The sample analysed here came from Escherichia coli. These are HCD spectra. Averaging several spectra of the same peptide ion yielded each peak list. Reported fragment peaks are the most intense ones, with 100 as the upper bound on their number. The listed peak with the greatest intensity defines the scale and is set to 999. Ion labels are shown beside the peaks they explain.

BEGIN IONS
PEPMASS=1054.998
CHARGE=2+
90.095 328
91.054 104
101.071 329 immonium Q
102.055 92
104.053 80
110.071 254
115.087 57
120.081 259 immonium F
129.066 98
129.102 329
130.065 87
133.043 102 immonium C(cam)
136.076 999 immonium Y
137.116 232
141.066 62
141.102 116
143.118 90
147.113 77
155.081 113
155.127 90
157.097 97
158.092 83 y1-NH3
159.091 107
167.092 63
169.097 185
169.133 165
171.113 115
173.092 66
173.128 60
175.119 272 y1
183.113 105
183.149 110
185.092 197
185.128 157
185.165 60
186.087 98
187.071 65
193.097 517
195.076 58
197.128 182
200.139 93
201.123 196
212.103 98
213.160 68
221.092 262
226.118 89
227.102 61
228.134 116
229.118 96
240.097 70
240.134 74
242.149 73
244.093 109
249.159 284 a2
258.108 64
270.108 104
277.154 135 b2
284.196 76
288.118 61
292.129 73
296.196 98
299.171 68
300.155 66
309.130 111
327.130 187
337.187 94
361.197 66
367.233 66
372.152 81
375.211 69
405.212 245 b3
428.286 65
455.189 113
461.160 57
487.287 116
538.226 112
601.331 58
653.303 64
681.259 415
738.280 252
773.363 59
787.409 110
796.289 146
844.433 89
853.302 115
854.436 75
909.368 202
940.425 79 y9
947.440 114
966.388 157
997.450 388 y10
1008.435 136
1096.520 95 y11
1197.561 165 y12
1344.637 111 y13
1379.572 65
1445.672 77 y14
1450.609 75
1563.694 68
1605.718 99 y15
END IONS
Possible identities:
#1 YIQVC(cam)TFTVGGNYGGTCLR	confident
Mods: carbamidomethylation on C5 | Elemental formula: C92H141N25O28S2 | Monoisotopic mass: 2107.9819 Da | Share of listed intensity explained: 27% | Bonds covered: 10 of 18 | Protein match: Bifunctional glutathionylspermidine synthetase/amidase (gss, P0AES0) | Protein's organism: Escherichia coli